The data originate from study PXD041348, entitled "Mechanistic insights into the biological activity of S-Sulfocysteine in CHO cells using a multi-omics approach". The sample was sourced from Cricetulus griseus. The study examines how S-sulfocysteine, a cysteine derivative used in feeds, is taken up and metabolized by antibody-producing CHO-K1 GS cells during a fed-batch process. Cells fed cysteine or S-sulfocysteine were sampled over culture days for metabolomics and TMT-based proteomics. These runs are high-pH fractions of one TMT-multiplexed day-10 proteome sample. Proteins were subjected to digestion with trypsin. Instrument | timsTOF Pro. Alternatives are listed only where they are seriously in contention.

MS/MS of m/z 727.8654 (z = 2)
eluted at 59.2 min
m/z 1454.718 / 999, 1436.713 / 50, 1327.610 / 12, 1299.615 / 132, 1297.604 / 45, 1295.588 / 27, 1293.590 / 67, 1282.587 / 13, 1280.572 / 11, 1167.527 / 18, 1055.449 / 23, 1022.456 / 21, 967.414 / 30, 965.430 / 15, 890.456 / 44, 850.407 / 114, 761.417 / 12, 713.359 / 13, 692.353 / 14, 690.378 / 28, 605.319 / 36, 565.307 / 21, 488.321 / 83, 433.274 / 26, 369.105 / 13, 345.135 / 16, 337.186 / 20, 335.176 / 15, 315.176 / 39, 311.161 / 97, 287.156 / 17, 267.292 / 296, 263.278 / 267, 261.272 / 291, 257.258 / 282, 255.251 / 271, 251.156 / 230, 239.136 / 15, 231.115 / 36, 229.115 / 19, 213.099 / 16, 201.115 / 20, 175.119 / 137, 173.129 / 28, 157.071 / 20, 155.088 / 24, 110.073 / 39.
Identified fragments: [(175.119, "y1 +R"), (488.321, "y4 +SII"), (850.407, "y7 +SC(+57.02)D"), (965.430, "y8 +D"), (1022.456, "y9 +G"), (433.274, "b1 +(+304.21)-Q"), (605.319, "b3 +GD"), (692.353, "b4 +S"), (967.414, "b6 +C(+57.02)D"), (1167.527, "b8 +SI"), (1454.718, "precursor")]
Likeliest peptide: (+304.21)-QGDSC(+57.02)DSIIR (0.90)
Mods: a TMTpro tag on the N-terminus and carbamidomethylation on C5; Calculated monoisotopic mass: 1453.7156 Da; Error: +0.5 ppm; Cleavages seen: 7 of 9; Observed mass: 1453.716 Da